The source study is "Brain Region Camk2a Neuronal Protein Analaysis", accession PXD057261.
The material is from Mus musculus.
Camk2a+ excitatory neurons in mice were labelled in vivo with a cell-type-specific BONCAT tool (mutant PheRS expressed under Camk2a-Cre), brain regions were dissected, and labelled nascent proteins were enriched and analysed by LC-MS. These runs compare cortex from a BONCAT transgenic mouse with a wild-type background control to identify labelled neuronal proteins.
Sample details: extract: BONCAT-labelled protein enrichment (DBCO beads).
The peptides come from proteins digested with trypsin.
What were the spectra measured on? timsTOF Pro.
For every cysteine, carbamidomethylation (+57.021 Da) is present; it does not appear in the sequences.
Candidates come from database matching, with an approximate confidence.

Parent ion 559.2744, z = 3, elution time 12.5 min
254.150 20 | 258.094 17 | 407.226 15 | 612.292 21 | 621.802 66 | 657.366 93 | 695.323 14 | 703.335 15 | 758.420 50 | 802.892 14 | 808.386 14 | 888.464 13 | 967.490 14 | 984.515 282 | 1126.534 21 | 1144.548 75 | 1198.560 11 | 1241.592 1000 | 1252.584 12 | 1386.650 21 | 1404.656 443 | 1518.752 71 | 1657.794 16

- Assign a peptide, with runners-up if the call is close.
  ASLYPCPETPQERK
Chance of being right: 0.99

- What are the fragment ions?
  b3-H2O (254.15) | y10-H2O^2 (612.29) | y5 (657.37) | y6 (758.42) | y13^2 (802.89) | y8-NH3 (967.49) | y8 (984.52) | y9-H2O (1126.53) | y9 (1144.55) | y10 (1241.59) | y11-H2O (1386.65) | y11 (1404.66)

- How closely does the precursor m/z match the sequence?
  The error is -1.3 ppm relative to the theoretical m/z of 559.2751.

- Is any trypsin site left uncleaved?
  1 left uncut: after R13.